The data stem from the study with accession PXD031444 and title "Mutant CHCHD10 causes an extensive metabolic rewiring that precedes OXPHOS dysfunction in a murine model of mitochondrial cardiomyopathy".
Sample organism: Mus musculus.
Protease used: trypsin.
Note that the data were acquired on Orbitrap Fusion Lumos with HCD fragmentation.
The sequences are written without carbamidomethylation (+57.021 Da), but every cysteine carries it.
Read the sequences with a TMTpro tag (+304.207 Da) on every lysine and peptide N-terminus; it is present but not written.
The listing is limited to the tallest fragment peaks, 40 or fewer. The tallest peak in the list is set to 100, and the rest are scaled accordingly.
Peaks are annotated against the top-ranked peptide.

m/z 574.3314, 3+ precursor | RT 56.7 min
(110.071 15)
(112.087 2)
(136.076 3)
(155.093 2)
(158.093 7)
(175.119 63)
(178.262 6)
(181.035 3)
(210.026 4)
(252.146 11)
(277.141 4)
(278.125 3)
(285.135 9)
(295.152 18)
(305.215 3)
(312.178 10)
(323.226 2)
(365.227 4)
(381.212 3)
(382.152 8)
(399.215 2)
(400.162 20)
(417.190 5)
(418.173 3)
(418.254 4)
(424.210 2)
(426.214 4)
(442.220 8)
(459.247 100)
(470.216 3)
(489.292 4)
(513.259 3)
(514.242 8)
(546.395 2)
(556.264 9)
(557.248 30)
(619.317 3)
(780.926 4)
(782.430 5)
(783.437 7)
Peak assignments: y1 at 175.12; y6 at 619.32; y1-NH3 at 158.09; imm(R-NH3) at 112.09; intact tag at 305.22
Top candidate: RWTQLLANSATR (uncertain)
Measured neutral mass: 1719.972 Da